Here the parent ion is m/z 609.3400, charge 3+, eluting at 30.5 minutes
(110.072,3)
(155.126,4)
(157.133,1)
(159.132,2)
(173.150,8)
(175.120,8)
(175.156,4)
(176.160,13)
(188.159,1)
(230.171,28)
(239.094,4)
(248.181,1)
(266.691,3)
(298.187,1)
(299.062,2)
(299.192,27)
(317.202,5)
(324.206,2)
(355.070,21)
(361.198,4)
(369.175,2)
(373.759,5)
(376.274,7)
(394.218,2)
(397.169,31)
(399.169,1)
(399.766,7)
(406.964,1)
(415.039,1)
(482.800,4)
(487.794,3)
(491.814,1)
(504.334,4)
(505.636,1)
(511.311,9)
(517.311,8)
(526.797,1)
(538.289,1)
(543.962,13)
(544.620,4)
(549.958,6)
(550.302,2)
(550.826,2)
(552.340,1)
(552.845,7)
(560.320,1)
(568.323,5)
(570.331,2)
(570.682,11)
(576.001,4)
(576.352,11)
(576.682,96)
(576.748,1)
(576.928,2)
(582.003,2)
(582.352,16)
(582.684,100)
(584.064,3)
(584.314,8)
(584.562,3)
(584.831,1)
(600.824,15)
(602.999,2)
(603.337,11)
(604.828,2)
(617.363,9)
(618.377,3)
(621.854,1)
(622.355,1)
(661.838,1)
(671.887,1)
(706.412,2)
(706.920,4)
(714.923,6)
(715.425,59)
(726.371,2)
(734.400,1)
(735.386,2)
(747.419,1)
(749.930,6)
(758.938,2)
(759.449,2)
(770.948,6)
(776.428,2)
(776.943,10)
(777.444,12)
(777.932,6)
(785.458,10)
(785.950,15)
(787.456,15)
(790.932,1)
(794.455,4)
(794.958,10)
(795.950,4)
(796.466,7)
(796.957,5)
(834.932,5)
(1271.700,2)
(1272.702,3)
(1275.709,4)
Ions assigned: p-H3PO4+++ = 576.68, y8++ = 715.43, b1 = 397.17, cleaved tag = 230.17, p-H2O+++ = 603.34, y6++ = 617.36, y5++ = 552.85, y1 = 376.27, y2 = 504.33, y3 = 618.38, y8-H2O++ = 706.41, a1 = 369.18, y4 = 747.42, b7++ = 661.84
Suggested sequence: (tmt)-S(ph)PVEK(tmt)ENQK(tmt) (prob. 0.99)
Share of listed intensity explained: 33%; Bond coverage: 7 of 8; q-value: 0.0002; Source protein: Peptidyl-prolyl cis-trans isomerase G (Ppig, A2AR02); Residues: 714-722; Organism: Mus musculus; Stretches of unproven order: P2-V3

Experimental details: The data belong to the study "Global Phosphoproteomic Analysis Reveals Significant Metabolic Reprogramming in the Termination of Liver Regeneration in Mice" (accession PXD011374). Taxonomy: Mus musculus. The digestion used trypsin. Instrument: Q Exactive Plus, HCD.